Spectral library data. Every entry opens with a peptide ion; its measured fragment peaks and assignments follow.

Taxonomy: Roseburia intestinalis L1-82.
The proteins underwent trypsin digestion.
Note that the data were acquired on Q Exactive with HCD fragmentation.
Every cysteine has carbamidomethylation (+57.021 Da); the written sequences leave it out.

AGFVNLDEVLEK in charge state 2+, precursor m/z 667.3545
101.071,3(a2) 102.055,3(imm. E) 103.055,2 104.053,2 110.071,3
120.081,100(imm. F) 129.066,2(b2) 129.102,9(y1-H2O) 130.086,5(y1-NH3) 136.076,9
141.066,2 143.118,4 147.113,9(y1) 159.091,1 169.097,1
171.113,3 175.119,2 177.102,3(internal GF-CO) 183.113,2 199.180,2
200.139,3(internal NL-CO) 201.123,3(internal LD-CO) 205.097,3(internal GF) 214.118,4(internal VN) 215.139,2(internal LE-CO)
219.149,10(internal FV-CO) 228.134,4(internal NL) 229.118,3(internal LD) 231.112,5 240.134,2
243.134,2(internal LE) 245.076,3(internal DE) 247.144,3(internal FV) 249.159,2 258.145,5(y2-H2O)
276.134,25(b3) 276.155,5(y2) 286.139,3 325.150,1 342.202,1(internal EVL)
343.161,2(internal NLD) 344.145,5(internal DEV) 345.156,2 347.207,5(a4) 358.160,2(internal LDE)
359.028,2 361.186,1(internal FVN) 375.203,1(b4) 389.239,8(y3) 444.225,2
457.228,2(internal LDEV) 472.206,4(internal NLDE) 488.307,4(y4) 554.244,1 571.272,4
617.350,4(y5) 670.339,1 684.354,1 732.376,11(y6) 801.482,1
845.460,7(y7) 942.477,3(y8-NH3) 959.503,18(y8) 1058.572,6
How sure: very strong

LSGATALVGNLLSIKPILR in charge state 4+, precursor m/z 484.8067
134.993,11 135.080,6 136.076,27 148.060,12 149.023,10
150.988,6 155.045,5 156.138,5 157.097,5(internal VG) 165.076,12
166.965,7 172.072,57(internal GN) 173.128,17(a2) 175.119,24(y1) 183.149,5(internal PI-CO)
185.165,11 200.139,17(internal NL-CO) 201.124,11(b2) 211.144,6(internal PI) 212.103,12
216.098,4(internal SGA) 227.175,5(internal LL) 228.134,4(internal NL) 235.039,10 240.134,12(b3-H2O)
249.160,11 256.145,12 257.161,14 271.140,21(internal VGN) 277.155,7
283.140,4 284.139,14 285.156,50(internal GNL) 296.196,6 299.135,26
321.130,10 352.161,13 353.218,12 355.069,5 356.228,11
370.172,38 384.224,12(internal LVGN) 388.183,29 412.219,13(b5-H2O) 413.779,10(y7^2)
438.235,11 452.286,11 470.320,25(y8^2) 473.271,10(a6) 498.340,71(y4)
501.267,34(b6) 526.864,5(y9^2) 583.886,5(y10^2) 586.361,4 596.339,16(b7-H2O)
603.884,5(y11-NH3^2) 612.395,61(y11^2) 614.351,5(b7) 626.434,50(y5) 661.931,18(y12^2)
739.517,33(y6) 826.550,100(y7) 939.635,37(y8) 1461.403,5
How sure: very strong